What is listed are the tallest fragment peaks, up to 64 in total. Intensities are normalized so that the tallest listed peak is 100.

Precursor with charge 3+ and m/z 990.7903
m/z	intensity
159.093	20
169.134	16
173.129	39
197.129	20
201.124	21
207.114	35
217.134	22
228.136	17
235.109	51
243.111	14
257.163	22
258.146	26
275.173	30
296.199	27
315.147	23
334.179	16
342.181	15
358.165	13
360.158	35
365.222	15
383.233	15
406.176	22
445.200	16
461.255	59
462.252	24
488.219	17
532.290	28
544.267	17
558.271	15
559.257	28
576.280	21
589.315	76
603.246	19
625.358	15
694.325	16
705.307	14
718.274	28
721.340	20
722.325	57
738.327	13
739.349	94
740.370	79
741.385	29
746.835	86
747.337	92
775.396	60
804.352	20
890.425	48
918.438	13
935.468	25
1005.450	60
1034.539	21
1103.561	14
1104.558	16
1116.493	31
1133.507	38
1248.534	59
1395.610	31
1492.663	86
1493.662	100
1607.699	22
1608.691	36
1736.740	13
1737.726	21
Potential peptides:
#1 SFVQNYPVVSIEDPFDQDDWGAWQK 99%
Modifications: none | Formula: C137H188N32O43 | Intensity explained: 89% | Bonds covered: 19 of 24 | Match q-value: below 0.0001 | Protein: Alpha-enolase (Eno1, P17182) | Organism: Mus musculus
Fragment annotation: 1493.66 [y12 isotope] | 739.35 [b6] | 747.34 [y12(2+) isotope] | 746.84 [y12(2+)] | 1492.66 [y12] | 589.32 [y5] | 1005.45 [y8] | 775.40 [y6] | 1248.53 [y10] | 461.26 [y3] | 722.33 [b6-NH3] | 235.11 [b2] | 890.43 [y7] | 173.13 [internal-SI-CO] | 1133.51 [y9] | 1608.69 [y13 isotope] | 360.16 [internal-DPF] | 207.11 [a2] | 1116.49 [y9-NH3] | 1395.61 [y11] | 275.17 [y2] | 559.26 [b5-NH3] | 532.29 [y4] | 718.27 [internal-PFDQDD] | 296.20 [internal-PVV] | 258.15 [y2-NH3] | 935.47 [b8] | 315.15 [internal-WQ] | 406.18 [internal-QNY] | 257.16 [y2-H2O] | 1607.70 [y13] | 201.12 [internal-SI] | 576.28 [b5] | 1034.54 [b9] | 804.35 [y13(2+)] | 197.13 [internal-PV] | 721.34 [b6-H2O] | 159.09 [imm W] | 603.25 [internal-PFDQD] | 228.14 [internal-VQ] | 488.22 [internal-PFDQ] | 169.13 [internal-PV-CO] | 1104.56 [b10-NH3] | 445.20 [internal-SIED] | 334.18 [b3] | 558.27 [b5-H2O] | 383.23 [internal-PVVS] | 625.36 [internal-PVVSIE] | 342.18 [internal-VQN] | 1103.56 [b10-H2O] | 243.11 [internal-QN] | 1736.74 [y14] | 918.44 [b8-NH3] | 358.17 [internal-IED] | 738.33 [y12-NH3(2+)]

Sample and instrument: The material is from Mus musculus. The sample: material: CD4+ T cells. The peptides come from proteins digested with trypsin. Recorded on Orbitrap Fusion.